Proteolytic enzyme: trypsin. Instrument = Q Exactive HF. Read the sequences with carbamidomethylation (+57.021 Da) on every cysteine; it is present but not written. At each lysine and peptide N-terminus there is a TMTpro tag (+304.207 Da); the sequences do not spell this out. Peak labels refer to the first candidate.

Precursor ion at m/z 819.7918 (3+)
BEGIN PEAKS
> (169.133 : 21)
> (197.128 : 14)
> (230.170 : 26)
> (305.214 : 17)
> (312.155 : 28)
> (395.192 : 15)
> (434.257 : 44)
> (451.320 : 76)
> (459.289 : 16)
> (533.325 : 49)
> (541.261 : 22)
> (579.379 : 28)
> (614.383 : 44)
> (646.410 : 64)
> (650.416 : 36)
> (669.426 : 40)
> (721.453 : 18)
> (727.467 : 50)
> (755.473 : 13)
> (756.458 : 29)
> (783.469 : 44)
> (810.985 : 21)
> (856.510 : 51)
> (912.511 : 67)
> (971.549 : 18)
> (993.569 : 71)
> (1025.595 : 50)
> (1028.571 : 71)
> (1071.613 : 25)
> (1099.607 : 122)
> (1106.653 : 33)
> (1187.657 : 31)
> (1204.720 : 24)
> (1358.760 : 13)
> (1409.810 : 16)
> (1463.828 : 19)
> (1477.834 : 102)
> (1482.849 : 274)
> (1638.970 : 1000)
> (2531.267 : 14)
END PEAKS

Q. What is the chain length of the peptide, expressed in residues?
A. 19 residues in total.

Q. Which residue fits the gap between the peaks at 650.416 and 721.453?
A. Observed difference: 71.037. Matching residue: alanine (A). Residue mass: 71.037.

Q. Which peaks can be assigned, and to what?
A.
305.21	whole tag
451.32	y1
459.29	b2
579.38	y2
650.42	y3
669.43	b4
721.45	y4
756.46	b5
971.55	b7
1028.57	b8
1071.61	a9
1099.61	b9
1358.76	y10

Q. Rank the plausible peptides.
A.
  PGPLSSQGAPVDTQPAAQK (high)

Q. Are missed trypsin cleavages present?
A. No site was missed.

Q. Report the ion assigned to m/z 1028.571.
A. The ion b8 accounts for m/z 1028.571: the first 8 residues (PGPLSSQG), charge 1+.